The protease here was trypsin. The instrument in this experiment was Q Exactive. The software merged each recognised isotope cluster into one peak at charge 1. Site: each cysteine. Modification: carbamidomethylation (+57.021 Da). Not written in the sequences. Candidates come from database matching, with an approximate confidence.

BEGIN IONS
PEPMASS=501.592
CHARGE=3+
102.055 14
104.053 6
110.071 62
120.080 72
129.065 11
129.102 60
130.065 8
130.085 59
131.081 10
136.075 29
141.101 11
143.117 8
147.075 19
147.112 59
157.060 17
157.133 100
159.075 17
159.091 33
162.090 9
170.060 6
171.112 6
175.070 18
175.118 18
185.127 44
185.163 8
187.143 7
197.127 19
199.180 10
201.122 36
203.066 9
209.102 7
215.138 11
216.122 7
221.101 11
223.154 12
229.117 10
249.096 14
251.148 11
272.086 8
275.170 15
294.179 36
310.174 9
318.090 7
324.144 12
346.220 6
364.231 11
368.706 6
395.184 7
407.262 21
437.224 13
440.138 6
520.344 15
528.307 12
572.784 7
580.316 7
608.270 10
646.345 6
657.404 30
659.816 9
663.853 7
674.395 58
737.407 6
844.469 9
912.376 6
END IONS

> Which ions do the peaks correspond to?
157.133 is a2; 120.080 is immonium F; 110.071 is immonium H; 129.102 is y1-H2O; 147.112 is y1; 130.085 is y1-NH3; 185.127 is b2; 294.179 is y2; 159.091 is immonium W; 657.404 is y5; 407.262 is y3; 147.075 is int. SS-CO; 175.070 is int. SS; 159.075 is int. AS; 157.060 is int. SS-H2O; 520.344 is y4; 437.224 is int. WHI; 223.154 is int. HI-CO; 324.144 is int. WH; 364.231 is int. HIL; 251.148 is int. HI; 131.081 is int. AS-CO; 203.066 is int. SD; 659.816 is y11++; 572.784 is y9++; 318.090 is int. SDD

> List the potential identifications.
1. LASSDDAWHILFK (99%)

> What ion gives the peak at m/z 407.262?
The ion observed at m/z 407.262 is y3. It represents the last 3 residues (LFK), charge 1+.

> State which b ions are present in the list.
b2.

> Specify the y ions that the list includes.
y1, y2, y3, y4, y5, y9 and y11.

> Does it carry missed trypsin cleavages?
Missed sites: 0.